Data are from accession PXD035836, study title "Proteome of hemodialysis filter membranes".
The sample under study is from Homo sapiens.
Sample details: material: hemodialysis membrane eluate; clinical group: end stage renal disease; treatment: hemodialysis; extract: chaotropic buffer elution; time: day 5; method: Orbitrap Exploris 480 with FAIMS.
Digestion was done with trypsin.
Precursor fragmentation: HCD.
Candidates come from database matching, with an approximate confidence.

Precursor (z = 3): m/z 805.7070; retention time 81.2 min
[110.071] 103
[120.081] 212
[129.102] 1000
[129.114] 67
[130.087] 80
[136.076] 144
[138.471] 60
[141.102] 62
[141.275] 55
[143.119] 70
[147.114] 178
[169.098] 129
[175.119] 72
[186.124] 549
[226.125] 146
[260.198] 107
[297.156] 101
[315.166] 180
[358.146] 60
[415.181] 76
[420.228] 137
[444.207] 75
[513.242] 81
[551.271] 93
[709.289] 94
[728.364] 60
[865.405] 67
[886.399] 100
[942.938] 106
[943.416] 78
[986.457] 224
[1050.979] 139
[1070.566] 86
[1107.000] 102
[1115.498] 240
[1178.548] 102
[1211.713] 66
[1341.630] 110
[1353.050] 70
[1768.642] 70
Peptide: GKEESLDSDLYAE[Dehydrated]LRC[Carbamidomethyl]M[Oxidation]C[Carbamidomethyl]IK
Reliability: 75%
Lower-ranked matches: something else (25%)
Assigned peaks:
129.10 y1-H2O+
129.11 immonium R
130.09 y1-NH3+
136.08 immonium Y
147.11 y1+
169.10 b2-NH3+
186.12 b2+
260.20 y2+
297.16 b3-H2O+
315.17 b3+
415.18 b8-NH3++
420.23 y3+
444.21 b4+
886.40 y14++
942.94 y15++
986.46 y16++
1050.98 y17++
1115.50 y18++
1178.55 y9+
1341.63 y10+